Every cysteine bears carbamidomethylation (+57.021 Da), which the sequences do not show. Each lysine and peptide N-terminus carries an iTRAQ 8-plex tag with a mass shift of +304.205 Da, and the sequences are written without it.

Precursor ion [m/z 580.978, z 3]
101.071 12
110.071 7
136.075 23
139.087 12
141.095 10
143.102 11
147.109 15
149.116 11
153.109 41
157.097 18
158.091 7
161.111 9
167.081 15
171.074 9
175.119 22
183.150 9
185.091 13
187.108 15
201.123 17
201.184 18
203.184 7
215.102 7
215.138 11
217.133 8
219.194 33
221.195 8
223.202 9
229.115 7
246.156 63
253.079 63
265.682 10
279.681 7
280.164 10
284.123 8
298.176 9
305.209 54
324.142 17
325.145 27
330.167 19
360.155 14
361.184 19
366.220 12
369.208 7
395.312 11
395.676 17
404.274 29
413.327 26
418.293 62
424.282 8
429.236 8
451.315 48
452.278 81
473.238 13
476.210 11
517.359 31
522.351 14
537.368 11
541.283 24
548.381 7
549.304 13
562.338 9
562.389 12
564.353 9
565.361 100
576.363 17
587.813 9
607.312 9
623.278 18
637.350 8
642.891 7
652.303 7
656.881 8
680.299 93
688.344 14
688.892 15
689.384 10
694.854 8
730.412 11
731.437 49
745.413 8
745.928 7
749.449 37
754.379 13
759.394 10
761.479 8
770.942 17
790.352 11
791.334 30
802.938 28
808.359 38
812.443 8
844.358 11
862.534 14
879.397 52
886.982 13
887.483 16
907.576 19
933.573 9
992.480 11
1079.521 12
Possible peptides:
1. FLPSLAQGFDDAR (99%)
Formula: C72[13C]7H121N20[15N]O23 | Monoisotopic mass: 1739.9149 Da | Share of listed intensity explained: 39% | Bond coverage: 12 of 12 | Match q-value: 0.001 | Protein match: Spermine/spermidine synthase (PHATRDRAFT_55177, B7GDS3)
Fragment assignments: 175.119 y1, 246.156 y2, 361.184 y3, 476.210 y4, 623.278 y5, 680.299 y6, 808.359 y7, 879.397 y8, 992.480 y9, 1079.521 y10, 452.278 b1, 565.361 b2, 749.449 b4, 862.534 b5, 933.573 b6, 158.091 y1-17, 790.352 y7-18, 791.334 y7-17, 395.676 y7-18(2+), 731.437 b4-18, 424.282 a1, 537.368 a2, 280.164 internal-LPS-18, 298.176 internal-LPS, 101.071 Imm-Q

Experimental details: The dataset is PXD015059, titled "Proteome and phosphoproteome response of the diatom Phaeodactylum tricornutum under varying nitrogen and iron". The sample comes from Phaeodactylum tricornutum. Conditions of this sample: material: cells. Proteolysis: trypsin. The data come from LTQ Orbitrap Velos.